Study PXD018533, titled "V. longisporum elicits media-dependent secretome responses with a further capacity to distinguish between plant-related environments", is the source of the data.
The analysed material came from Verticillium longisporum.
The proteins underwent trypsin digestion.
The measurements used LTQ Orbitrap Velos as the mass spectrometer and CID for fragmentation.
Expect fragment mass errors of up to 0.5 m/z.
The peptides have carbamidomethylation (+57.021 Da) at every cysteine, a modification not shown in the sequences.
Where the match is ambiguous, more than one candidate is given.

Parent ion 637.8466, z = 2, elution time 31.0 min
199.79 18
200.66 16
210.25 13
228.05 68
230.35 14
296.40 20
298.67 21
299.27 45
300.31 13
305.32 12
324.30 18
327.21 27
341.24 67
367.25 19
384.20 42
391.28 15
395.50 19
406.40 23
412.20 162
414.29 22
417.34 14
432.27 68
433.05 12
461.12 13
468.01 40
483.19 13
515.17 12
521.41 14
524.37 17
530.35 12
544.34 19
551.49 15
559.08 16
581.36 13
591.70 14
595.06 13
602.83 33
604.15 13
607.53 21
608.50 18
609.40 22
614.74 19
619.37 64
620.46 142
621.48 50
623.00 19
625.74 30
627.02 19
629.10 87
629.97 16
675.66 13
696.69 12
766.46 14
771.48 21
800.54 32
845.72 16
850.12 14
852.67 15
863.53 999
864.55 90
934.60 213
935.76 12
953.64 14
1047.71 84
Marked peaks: {"863.53": "y8", "432.27": "y8 2+", "934.60": "y9 +A", "468.01": "y9 2+", "1047.71": "y10 +I", "228.05": "b2 +IN", "341.24": "b3 +I", "412.20": "b4 +A", "406.40": "y3-NH3", "619.37": "b7-H2O", "609.40": "a7", "620.46": "b7-NH3 or y5-H2O", "629.10": "p-H2O 2+", "864.55": "y8 13C", "935.76": "y9 13C"}
Rank 1: INIAPGASQTFR (99%)
PTMs: none | Formula: C56H91N17O17 | Calculated mass: 1273.6779 Da | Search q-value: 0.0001 | Measured neutral mass: 1273.679 Da | Order not fixed by the main ion series: I1-N2, P5-R12